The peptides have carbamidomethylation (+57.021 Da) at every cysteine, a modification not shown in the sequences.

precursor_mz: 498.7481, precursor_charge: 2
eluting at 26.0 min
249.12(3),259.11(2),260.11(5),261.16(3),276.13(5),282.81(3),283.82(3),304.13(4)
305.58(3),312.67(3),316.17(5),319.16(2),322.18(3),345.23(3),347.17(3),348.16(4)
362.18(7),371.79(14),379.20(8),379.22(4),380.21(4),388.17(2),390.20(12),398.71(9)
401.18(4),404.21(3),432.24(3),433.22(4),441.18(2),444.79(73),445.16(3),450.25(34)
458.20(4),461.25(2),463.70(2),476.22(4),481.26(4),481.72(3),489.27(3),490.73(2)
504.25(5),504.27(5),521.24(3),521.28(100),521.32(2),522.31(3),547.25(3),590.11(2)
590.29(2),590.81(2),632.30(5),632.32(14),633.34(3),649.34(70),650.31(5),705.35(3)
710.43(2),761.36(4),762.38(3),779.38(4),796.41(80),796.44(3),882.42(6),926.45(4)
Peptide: AEFQAAGFR
Confidence: secure, 99%
Precursor error: -0.8 ppm | Bond coverage: 6 of 8 | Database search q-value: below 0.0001 | Protein match: Metalloprotease MmpA (mmpA, Q9A710)
Labelled peaks:
249.12(3) = none,259.11(2) = none,260.11(5) = none,261.16(3) = none,276.13(5) = int FQ,282.81(3) = none,283.82(3) = none,304.13(4) = none
305.58(3) = none,312.67(3) = none,316.17(5) = none,319.16(2) = none,322.18(3) = y2,345.23(3) = none,347.17(3) = int FQA,348.16(4) = b3
362.18(7) = y3-17,371.79(14) = none,379.20(8) = y3,379.22(4) = none,380.21(4) = none,388.17(2) = none,390.20(12) = y7-17^2,398.71(9) = y7^2
401.18(4) = none,404.21(3) = none,432.24(3) = none,433.22(4) = y4-17,441.18(2) = none,444.79(73) = none,445.16(3) = none,450.25(34) = y4
458.20(4) = b4-18,461.25(2) = none,463.70(2) = none,476.22(4) = b4,481.26(4) = none,481.72(3) = none,489.27(3) = none,490.73(2) = none
504.25(5) = y5-17,504.27(5) = none,521.24(3) = none,521.28(100) = y5,521.32(2) = none,522.31(3) = none,547.25(3) = b5,590.11(2) = none
590.29(2) = none,590.81(2) = none,632.30(5) = none,632.32(14) = y6-17,633.34(3) = none,649.34(70) = y6,650.31(5) = none,705.35(3) = none
710.43(2) = none,761.36(4) = none,762.38(3) = none,779.38(4) = y7-17,796.41(80) = y7,796.44(3) = none,882.42(6) = none,926.45(4) = none

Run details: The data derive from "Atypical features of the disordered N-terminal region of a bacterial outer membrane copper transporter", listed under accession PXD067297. Derived from Caulobacter vibrioides NA1000. The enzyme used for digestion was trypsin. The data come from timsTOF Pro.